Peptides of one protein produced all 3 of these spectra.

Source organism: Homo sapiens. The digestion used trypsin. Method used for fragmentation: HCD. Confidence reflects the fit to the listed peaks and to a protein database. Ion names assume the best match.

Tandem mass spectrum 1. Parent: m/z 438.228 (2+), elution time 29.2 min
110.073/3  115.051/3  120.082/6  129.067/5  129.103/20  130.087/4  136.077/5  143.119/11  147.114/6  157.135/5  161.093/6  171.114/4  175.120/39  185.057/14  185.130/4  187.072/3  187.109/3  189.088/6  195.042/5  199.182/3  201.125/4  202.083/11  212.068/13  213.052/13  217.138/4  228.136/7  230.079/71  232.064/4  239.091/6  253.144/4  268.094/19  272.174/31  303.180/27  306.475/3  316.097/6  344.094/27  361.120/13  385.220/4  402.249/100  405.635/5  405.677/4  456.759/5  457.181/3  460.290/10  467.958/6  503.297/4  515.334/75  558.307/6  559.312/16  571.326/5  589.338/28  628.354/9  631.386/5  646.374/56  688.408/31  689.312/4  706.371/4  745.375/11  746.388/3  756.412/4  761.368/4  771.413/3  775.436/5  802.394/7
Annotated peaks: 175.120 = y1; 303.180 = y2; 402.249 = y3; 515.334 = y4; 646.374 = y5; 230.079 = b2; 361.120 = b3; 385.220 = y3-NH3; 212.068 = b2-H2O; 213.052 = b2-NH3; 344.094 = b3-NH3; 457.181 = b4-NH3; 202.083 = a2; 228.136 = VQ internal
Sequences that fit:
1. DNMLVQR [high]

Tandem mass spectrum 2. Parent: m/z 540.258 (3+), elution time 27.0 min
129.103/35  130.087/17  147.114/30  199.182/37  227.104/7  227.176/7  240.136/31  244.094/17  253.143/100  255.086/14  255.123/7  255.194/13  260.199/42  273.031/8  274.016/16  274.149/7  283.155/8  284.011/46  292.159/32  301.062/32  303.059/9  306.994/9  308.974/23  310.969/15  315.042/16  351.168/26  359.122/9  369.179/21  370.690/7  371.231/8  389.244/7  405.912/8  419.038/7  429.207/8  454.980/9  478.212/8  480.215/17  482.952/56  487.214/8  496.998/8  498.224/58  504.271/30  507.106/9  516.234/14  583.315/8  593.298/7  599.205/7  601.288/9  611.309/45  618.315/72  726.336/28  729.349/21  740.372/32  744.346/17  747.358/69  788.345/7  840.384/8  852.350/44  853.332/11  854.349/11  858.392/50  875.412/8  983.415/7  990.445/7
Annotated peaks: 147.114 = y1; 260.199 = y2; 389.244 = y3; 504.271 = y4; 618.315 = y5; 747.358 = y6; 875.412 = y7; 990.445 = y8; 516.234 = b4; 744.346 = b6; 129.103 = y1-H2O; 130.087 = y1-NH3; 371.231 = y3-H2O; 601.288 = y5-NH3; 729.349 = y6-H2O; 858.392 = y7-NH3; 429.207 = y7-H2O^2+; 487.214 = y8-NH3^2+; 240.136 = b2-H2O; 369.179 = b3-H2O; 498.224 = b4-H2O; 611.309 = b5-H2O; 726.336 = b6-H2O; 244.094 = DQ internal; 359.122 = END internal
Sequences that fit:
1. EKEEIDQENDELK [high]

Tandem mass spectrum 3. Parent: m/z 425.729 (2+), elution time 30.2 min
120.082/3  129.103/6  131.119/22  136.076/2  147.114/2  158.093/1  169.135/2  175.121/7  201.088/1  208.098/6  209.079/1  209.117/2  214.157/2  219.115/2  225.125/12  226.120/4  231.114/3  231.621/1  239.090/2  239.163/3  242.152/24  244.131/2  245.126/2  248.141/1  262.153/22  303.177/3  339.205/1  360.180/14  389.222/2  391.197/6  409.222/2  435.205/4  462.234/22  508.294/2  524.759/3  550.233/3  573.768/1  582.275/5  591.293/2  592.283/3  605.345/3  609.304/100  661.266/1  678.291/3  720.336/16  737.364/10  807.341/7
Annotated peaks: 175.121 = y1; 262.153 = y2; 391.197 = y3; 462.234 = y4; 231.621 = y4^2+; 609.304 = y5; 737.364 = y6; 242.152 = b2; 389.222 = b3; 158.093 = y1-NH3; 245.126 = y2-NH3; 591.293 = y5-H2O; 592.283 = y5-NH3; 720.336 = y6-NH3; 360.180 = y6-H2O^2+; 225.125 = b2-NH3; 214.157 = a2; 201.088 = AE internal; 219.115 = FA internal; 120.082 = Imm-F
Sequences that fit:
1. LQFAESR [high]

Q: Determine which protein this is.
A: Centrosomal protein of 290 kDa (CEP290, O15078).